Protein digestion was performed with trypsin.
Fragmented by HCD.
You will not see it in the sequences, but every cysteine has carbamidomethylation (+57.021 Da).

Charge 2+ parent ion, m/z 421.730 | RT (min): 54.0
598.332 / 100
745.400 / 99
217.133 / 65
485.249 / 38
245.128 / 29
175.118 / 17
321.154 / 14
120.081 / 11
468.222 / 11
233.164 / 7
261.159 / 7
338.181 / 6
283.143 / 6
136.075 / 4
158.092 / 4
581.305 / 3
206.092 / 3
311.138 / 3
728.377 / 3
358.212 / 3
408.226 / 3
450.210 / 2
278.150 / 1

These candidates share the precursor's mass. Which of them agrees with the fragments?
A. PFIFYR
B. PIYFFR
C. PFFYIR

A: PFIFYR.

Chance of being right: 90%
Runners-up: PFLFYR, probability 10%
Peaks accounted for (best match): F immonium = 120.081, Y immonium = 136.075, y1-NH3 = 158.092, y1 = 175.118, a2 = 217.133, int(FI-CO) = 233.164, b2 = 245.128, int(FI) = 261.159, int(FY-CO) = 283.143, int(FY) = 311.138, y2-NH3 = 321.154, y2 = 338.181, b3 = 358.212, int(FIF) = 408.226, y3-NH3 = 468.222, y3 = 485.249, y4-NH3 = 581.305, y4 = 598.332, y5-NH3 = 728.377, y5 = 745.400